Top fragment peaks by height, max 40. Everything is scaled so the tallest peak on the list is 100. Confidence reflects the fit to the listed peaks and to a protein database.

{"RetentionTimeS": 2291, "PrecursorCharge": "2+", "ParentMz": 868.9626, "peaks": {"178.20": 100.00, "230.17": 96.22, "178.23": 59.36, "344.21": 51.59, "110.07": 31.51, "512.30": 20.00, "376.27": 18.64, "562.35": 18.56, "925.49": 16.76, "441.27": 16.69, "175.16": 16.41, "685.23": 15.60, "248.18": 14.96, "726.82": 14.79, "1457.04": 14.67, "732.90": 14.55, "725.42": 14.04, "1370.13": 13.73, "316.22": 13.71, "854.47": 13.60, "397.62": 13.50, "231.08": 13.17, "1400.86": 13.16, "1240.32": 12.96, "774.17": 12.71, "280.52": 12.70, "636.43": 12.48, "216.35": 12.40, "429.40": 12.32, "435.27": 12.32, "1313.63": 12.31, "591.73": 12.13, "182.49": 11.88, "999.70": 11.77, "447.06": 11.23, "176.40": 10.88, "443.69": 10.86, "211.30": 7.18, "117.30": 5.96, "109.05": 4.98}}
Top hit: [TMT6plex]-NPAHYAEYWK[TMT6plex]
Reliability: 0.99
Modifications: a TMT 6/10/11-plex tag on the N-terminus and a TMT 6/10/11-plex tag on K10
Error: +1.1 ppm
Share of listed intensity explained: 39%
Measured neutral mass: 1735.911 Da
Order not fixed by the main ion series: H4-Y5
Assigned peaks:
  376.27 y1
  562.35 y2
  725.42 y3
  854.47 y4
  925.49 y5
  344.21 b1
  441.27 b2
  512.30 b3
  316.22 a1
  110.07 immonium H
  230.17 intact tag

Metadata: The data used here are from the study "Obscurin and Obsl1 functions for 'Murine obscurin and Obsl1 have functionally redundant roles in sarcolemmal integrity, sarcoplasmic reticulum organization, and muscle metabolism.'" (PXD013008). Biological source: Mus musculus. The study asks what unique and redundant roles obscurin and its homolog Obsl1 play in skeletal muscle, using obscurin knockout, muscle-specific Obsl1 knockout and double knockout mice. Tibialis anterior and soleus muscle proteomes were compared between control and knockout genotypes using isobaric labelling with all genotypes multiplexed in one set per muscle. The proteins underwent trypsin digestion. MS2 spectra: HCD, acquired on LTQ Orbitrap Elite.